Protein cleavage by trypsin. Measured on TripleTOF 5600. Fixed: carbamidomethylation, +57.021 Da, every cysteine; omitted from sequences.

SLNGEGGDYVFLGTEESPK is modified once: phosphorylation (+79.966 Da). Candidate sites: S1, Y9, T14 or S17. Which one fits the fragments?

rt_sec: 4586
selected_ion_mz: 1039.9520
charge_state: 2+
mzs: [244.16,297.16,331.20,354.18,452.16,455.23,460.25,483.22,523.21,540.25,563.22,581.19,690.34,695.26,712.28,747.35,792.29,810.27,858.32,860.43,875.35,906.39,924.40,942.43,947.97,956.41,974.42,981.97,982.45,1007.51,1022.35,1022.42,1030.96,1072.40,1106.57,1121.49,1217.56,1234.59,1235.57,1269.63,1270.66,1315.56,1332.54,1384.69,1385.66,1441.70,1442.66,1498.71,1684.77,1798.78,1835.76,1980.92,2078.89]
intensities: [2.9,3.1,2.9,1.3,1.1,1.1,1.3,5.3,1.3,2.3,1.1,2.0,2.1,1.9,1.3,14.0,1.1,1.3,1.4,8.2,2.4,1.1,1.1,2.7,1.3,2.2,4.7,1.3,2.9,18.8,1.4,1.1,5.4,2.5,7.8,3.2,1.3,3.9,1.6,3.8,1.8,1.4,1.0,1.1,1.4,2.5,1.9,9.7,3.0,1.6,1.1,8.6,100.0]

Modification at S1 explains y11 at 1269.63, y14 at 1498.71 and y16 at 1684.77; modification at Y9 does not. Placement on S1 fits y7 at 747.35, y9 at 1007.51 and y14 at 1498.71; placement on T14 does not. With the modification on S1 there is a fit to y7 at 747.35, y9 at 1007.51 and y14 at 1498.71; with it on S17 there is not. The modification is on S1: S(ph)LNGEGGDYVFLGTEESPK.

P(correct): 0.99
Peak labels: 244.16 = y2 +PK, 331.20 = y3 +S, 690.34 = y6 +TEE, 747.35 = y7 +G, 860.43 = y8 +L, 1007.51 = y9 +F, 1106.57 = y10 +V, 1269.63 = y11 +Y, 1384.69 = y12 +D, 1441.70 = y13 +G, 1498.71 = y14 +G, 1684.77 = y16 +GE, 1798.78 = y17 +N, 452.16 = b4, 581.19 = b5 +E, 810.27 = b8 +GGD, 1072.40 = b10 +YV, 1332.54 = b12 +FL, 1835.76 = b17, 297.16 = b3-H3PO4, 354.18 = b4-H3PO4, 483.22 = b5-H3PO4, 540.25 = b6-H3PO4, 712.28 = b8-H3PO4, 875.35 = b9-H3PO4, 974.42 = b10-H3PO4, 1121.49 = b11-H3PO4, 1234.59 = b12-H3PO4, 1030.96 = precursor-H2O(2+), 2078.89 = precursor